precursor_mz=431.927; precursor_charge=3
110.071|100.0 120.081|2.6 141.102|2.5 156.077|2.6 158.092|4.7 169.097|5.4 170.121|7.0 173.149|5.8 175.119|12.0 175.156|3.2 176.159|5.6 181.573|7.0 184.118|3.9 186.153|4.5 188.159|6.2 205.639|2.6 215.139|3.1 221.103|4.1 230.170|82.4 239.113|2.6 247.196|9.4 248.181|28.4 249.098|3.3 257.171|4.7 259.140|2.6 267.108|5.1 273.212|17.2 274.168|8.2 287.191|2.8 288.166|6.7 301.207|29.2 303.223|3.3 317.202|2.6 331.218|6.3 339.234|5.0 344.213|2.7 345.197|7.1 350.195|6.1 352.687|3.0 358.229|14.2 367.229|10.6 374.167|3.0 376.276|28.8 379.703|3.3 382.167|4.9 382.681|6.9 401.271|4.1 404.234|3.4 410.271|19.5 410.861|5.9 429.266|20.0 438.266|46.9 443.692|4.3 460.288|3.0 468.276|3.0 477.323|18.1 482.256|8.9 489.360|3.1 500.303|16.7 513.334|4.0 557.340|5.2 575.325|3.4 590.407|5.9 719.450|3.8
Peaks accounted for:
  376.276 y1 +K(tmt)
  477.323 y2 +T
  590.407 y3 +I
  719.450 y4 +E
  301.207 b1 +(tmt)-A
  438.266 b2 +H
  575.325 b3 +H
  288.166 b3 2+
  352.687 b4 2+ +E
  287.191 y3-NH3 2+
  273.212 a1
  410.271 a2
  215.139 int IT
  239.113 int HE-CO
  249.098 int HE-H2O
  267.108 int HE
  110.071 Imm-H
  230.170 tag ion
Leading candidate: (tmt)-AHHEITK(tmt) (confident, 99%)
Mods: a TMT 6/10/11-plex tag on the N-terminus and a TMT 6/10/11-plex tag on K7
Formula: C52[13C]8H98N14[15N]2O15
Calculated mass: 1292.7607 Da
Explained intensity: 57%
Bond coverage: 6 of 6
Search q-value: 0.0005
Neutral mass: 1292.759 Da
Order taken from the database: none

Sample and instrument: Sample species: Mus musculus. The sample: strain: C57BL/6J background; material: hippocampus; time: postnatal day 20; extract: total proteome (phospho-enrichment flow-through), high-pH reversed-phase fraction; tmt mix: 5 control and 5 Ndr1/2 double knockout hippocampi; fraction: high-pH fraction 4. Peptides were generated by digestion with trypsin. The spectra come from Orbitrap Eclipse, and fragmentation was by HCD.